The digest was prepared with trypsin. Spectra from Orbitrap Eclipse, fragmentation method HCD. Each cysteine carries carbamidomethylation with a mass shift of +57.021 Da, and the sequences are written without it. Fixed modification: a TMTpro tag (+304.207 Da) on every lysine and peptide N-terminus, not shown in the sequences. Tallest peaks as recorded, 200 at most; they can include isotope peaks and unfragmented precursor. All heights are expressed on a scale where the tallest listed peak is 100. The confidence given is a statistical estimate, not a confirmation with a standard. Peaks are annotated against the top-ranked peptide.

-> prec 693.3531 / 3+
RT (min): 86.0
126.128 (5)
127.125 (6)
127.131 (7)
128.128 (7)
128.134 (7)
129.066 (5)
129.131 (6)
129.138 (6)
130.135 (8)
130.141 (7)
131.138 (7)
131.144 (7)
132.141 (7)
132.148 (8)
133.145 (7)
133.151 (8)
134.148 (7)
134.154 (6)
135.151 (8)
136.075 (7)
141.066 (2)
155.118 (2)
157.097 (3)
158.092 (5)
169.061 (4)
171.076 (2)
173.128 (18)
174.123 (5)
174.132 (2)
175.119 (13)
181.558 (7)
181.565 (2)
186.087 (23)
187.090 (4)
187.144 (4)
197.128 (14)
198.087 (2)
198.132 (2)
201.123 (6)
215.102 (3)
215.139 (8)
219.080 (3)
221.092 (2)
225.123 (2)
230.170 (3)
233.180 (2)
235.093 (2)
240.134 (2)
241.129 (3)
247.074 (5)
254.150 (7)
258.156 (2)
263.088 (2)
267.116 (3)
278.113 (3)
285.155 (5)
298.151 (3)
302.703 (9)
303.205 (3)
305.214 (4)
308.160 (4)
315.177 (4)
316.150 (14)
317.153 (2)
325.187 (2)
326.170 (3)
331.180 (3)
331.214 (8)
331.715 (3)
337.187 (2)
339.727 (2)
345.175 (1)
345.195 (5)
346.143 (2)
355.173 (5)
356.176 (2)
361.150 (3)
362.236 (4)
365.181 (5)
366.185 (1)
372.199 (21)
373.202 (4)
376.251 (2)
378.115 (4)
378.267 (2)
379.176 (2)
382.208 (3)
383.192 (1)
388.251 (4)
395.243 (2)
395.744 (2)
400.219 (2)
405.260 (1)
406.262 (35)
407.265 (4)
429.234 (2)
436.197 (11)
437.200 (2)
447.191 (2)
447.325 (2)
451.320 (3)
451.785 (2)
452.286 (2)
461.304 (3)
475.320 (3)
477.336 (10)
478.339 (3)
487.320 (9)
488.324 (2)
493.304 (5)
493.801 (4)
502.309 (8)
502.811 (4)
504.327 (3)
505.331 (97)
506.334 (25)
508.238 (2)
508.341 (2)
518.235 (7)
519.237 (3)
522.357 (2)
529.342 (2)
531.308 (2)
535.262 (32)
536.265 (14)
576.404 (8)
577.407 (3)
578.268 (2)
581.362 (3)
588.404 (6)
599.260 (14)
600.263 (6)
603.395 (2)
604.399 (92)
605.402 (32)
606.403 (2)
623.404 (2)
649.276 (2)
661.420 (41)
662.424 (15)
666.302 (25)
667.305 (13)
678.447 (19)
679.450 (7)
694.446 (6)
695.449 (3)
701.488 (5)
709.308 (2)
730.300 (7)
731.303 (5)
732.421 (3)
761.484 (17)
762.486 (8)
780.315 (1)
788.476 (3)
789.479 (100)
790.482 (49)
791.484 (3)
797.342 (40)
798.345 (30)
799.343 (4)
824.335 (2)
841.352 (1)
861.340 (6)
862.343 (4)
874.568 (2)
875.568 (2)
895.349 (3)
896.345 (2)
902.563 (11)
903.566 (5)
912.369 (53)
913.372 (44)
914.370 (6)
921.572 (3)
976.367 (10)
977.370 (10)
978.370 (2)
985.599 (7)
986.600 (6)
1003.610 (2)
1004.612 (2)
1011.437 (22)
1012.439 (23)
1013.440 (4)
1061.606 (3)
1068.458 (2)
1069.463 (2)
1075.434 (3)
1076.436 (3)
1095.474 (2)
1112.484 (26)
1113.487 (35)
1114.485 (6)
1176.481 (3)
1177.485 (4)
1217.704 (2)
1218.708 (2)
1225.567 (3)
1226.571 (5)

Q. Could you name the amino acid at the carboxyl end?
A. Arginine (R)

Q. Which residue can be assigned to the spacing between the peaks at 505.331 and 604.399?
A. Taking the difference yields 99.068, in agreement with valine (V), residue mass 99.068.

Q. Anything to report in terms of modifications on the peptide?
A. Yes. To be listed: oxidation on M15.

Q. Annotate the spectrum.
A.
mz,ion
126.128,tag reporter
127.125,tag reporter
127.131,tag reporter
128.128,tag reporter
128.134,tag reporter
129.131,tag reporter
129.138,tag reporter
130.135,tag reporter
130.141,tag reporter
131.138,tag reporter
131.144,tag reporter
132.141,tag reporter
132.148,tag reporter
133.145,tag reporter
133.151,tag reporter
134.148,tag reporter
134.154,tag reporter
135.151,tag reporter
136.075,imm(Y)
157.097,int. VG
158.092,y(1)-NH3
173.128,int. TV-CO
174.132,int. TV-CO M+1
175.119,y(1)
186.087,int. GQ
187.090,int. GQ M+1
187.144,int. IT-CO
197.128,int. IT-H2O
198.132,int. IT-H2O M+1
201.123,int. TV
215.102,int. VD
215.139,int. IT
219.080,int. DM-CO
221.092,int. YG
235.093,int. MM-CO
247.074,int. DM
258.156,y(2)-CH4SO
263.088,int. MM
278.113,int. YGG
285.155,int. VGQ
305.214,tag ion
315.177,y(3)-CH4SO
316.150,int. TVD
317.153,int. TVD M+1
346.143,int. VDM
372.199,y(4)-CH4SO
373.202,y(4)-CH4SO M+1
378.115,int. DMM
378.267,a(1)
379.176,y(3)
400.219,int. GQIT
406.262,b(1)
407.265,b(1) M+1
429.234,int. ITVD
436.197,y(4)
437.200,y(4) M+1
447.191,int. TVDM
477.336,a(2)
478.339,a(2) M+1
487.320,b(2)-H2O
488.324,b(2)-H2O M+1
505.331,b(2)
506.334,b(2) M+1
535.262,y(5)-CH4SO
536.265,y(5)-CH4SO M+1
576.404,a(3)
577.407,a(3) M+1
599.260,y(5)
600.263,y(5) M+1
604.399,b(3)
605.402,b(3) M+1
606.403,b(3) M+2
661.420,b(4)
662.424,b(4) M+1
666.302,y(6)-CH4SO
667.305,y(6)-CH4SO M+1
730.300,y(6)
731.303,y(6) M+1
761.484,a(5)
762.486,a(5) M+1
789.479,b(5)
790.482,b(5) M+1
791.484,b(5) M+2
797.342,y(7)-CH4SO
798.345,y(7)-CH4SO M+1
799.343,y(7)-CH4SO M+2
861.340,y(7)
862.343,y(7) M+1
874.568,a(6)
875.568,a(6) M+1
902.563,b(6)
903.566,b(6) M+1
912.369,y(8)-CH4SO
913.372,y(8)-CH4SO M+1
914.370,y(8)-CH4SO M+2
976.367,y(8)
977.370,y(8) M+1
978.370,y(8) M+2
985.599,b(7)-H2O
986.600,b(7)-H2O M+1
1003.610,b(7)
1004.612,b(7) M+1
1011.437,y(9)-CH4SO
1012.439,y(9)-CH4SO M+1
1013.440,y(9)-CH4SO M+2
1075.434,y(9)
1076.436,y(9) M+1
1112.484,y(10)-CH4SO
1113.487,y(10)-CH4SO M+1
1114.485,y(10)-CH4SO M+2
1176.481,y(10)
1177.485,y(10) M+1
1217.704,b(9)
1218.708,b(9) M+1
1225.567,y(11)-CH4SO

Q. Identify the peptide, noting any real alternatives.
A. TVVGQITVDMMYGGM(ox)R
Probability correct: 99%

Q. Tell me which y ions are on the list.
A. y1, y3, y4, y5, y6, y7, y8, y9 and y10.

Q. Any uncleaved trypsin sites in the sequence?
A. No missed cleavages.

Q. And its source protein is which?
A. Citrate synthase, mitochondrial (CS, O75390), residues 58 to 73.